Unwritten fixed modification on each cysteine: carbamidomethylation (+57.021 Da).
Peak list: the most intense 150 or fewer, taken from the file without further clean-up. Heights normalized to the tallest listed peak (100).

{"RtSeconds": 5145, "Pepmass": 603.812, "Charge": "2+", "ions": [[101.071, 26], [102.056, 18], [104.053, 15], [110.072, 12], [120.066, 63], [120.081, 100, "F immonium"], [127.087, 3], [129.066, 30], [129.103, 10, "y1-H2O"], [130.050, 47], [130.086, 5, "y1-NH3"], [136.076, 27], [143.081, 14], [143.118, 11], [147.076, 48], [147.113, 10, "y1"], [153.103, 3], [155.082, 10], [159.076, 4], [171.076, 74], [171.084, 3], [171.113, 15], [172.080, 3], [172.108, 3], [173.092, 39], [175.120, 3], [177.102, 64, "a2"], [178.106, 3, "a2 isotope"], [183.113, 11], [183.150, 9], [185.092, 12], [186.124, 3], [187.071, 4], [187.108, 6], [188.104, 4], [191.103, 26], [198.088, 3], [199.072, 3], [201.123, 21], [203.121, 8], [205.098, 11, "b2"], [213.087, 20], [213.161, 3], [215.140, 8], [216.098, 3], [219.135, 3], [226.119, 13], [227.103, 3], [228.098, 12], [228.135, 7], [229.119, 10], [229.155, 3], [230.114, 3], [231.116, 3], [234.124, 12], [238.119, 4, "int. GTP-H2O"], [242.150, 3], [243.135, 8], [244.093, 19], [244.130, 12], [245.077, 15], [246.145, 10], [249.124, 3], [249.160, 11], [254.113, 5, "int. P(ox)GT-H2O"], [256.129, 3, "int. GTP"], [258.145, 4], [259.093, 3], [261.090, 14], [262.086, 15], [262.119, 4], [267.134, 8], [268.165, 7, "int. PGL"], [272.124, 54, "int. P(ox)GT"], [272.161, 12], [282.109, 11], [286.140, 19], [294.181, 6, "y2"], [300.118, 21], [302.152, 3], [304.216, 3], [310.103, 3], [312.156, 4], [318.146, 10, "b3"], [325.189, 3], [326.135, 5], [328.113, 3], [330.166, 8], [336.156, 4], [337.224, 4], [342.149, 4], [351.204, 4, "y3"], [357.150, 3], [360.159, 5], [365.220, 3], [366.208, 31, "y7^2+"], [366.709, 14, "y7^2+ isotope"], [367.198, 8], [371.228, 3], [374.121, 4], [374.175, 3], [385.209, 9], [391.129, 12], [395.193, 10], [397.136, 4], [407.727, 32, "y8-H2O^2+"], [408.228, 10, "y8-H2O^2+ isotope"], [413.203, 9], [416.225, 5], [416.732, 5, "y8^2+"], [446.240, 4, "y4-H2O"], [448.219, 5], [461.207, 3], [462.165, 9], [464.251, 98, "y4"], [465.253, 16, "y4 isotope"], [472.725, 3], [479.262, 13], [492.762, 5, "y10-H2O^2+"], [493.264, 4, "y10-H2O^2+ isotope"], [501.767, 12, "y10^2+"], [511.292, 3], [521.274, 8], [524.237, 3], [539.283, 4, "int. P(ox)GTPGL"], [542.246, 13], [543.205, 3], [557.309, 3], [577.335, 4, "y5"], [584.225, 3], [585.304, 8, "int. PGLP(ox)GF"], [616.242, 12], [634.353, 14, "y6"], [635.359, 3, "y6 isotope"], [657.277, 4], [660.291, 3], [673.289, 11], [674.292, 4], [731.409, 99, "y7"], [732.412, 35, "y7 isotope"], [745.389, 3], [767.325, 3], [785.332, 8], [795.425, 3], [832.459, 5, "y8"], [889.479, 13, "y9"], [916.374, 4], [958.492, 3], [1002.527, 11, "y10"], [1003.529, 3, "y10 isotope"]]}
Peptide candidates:
* GFP(ox)GTPGLP(ox)GFK (confidence 0.75)
Measured neutral mass: 1205.609 Da

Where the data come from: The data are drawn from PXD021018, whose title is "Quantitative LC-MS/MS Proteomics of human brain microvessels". Taxon: Homo sapiens. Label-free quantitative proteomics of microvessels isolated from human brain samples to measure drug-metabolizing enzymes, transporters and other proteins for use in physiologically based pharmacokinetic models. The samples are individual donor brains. Sample conditions: material: brain microvessels; extract: tryptic peptides (FASP). Digest: trypsin. MS/MS on Q Exactive HF, fragmentation by HCD.